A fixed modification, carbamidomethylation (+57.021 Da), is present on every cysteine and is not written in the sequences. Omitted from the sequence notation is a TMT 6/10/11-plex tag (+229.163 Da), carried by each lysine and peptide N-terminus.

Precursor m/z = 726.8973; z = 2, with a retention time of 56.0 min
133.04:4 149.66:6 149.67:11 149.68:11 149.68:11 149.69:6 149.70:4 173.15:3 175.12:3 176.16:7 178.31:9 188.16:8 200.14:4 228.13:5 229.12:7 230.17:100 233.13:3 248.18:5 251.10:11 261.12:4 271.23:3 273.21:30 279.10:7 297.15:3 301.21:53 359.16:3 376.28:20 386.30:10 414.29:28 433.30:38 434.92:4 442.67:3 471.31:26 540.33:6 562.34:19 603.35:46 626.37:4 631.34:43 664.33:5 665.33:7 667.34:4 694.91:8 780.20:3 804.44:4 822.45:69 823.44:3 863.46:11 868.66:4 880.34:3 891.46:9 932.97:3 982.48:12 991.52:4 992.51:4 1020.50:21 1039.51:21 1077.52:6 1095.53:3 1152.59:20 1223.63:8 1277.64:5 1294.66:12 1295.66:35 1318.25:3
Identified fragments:
376.28 → y1
433.30 → y2
562.34 → y3
822.45 → y5
982.48 → y6
1039.51 → y7
1152.59 → y8
301.21 → b1
414.29 → b2
471.31 → b3
631.34 → b4
891.46 → b6
1020.50 → b7
1077.52 → b8
804.44 → y5-H2O
273.21 → a1
386.30 → a2
603.35 → a4
863.46 → a6
992.51 → a7
233.13 → int PY-CO
261.12 → int PY
133.04 → imm. C(cam)
230.17 → cleaved tag
Ranking:
- ALGCPYEGK: almost certain, 99%
Modified residues: only the fixed ones
Molecular formula: C59[13C]8H107N13[15N]2O18S
Monoisotopic mass: 1451.7848 Da
Error: -3.3 ppm
Explained intensity: 70%
Bond coverage: 7 of 8
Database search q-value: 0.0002
Neutral mass: 1451.780 Da
Residues whose order the peaks leave open: P5-Y6

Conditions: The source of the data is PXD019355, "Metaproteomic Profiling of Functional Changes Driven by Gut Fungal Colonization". The sample was obtained from Mus musculus. Sample details: material: jejunal tissue. Peptides were generated by digestion with trypsin. Instrument and fragmentation method: Orbitrap Fusion Lumos, HCD.